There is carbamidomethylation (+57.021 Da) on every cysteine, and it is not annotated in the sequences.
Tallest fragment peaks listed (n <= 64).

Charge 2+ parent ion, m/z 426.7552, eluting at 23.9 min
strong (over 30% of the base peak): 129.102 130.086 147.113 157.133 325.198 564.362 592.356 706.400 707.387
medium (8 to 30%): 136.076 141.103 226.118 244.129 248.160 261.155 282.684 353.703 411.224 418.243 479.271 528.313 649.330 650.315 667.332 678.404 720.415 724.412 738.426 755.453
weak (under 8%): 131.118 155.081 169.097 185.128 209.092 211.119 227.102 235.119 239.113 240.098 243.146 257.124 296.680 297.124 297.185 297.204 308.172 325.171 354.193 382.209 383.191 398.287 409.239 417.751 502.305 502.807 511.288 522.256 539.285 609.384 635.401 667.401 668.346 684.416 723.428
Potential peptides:
#1 PARPGLNK - near certain
Modified residues: none; Elemental formula: C37H65N13O10; Calculated monoisotopic mass: 851.4977 Da; Explained intensity: 60%; Cleavages seen: 6 of 7; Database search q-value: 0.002; Precursor neutral mass: 851.496 Da; Termini: one end was not made by the enzyme; Stretches of unproven order: P4-G5
Ion assignments:
- y1 +K, 147.113
- y2 +N, 261.155
- y5 +PGL, 528.313
- y6 +R, 684.416
- y7 +A, 755.453
- b2 +PA, 169.097
- b3 +R, 325.198
- b5 +PG, 479.271
- b6 +L, 592.356
- b6++, 296.680
- b7 +N, 706.400
- b7++, 353.703
- y1-H2O, 129.102
- y1-NH3, 130.086
- y2-H2O, 243.146
- y2-NH3, 244.129
- y5-NH3, 511.288
- y7-NH3, 738.426
- b3-NH3, 308.172
- a2, 141.103
- a3, 297.204
- a6, 564.362
- a7, 678.404
- prec-H2O++, 417.751
- prec-NH3++, 418.243
- PG internal, 155.081
- PGLN internal, 382.209

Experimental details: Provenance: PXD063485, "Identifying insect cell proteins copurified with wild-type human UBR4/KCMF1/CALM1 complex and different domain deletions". Sample source (organism): Trichoplusia ni. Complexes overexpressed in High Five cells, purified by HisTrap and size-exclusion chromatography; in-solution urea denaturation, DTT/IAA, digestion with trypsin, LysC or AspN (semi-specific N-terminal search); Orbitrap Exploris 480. Sample details: strain: High Five cells; material: purified recombinant human UBR4/KCMF1/CALM1 complex with copurified insect proteins; extract: HisTrap affinity and size-exclusion purification. Digestion enzyme: trypsin. The mass spectrometer used was Orbitrap Exploris 480, with HCD as the fragmentation method.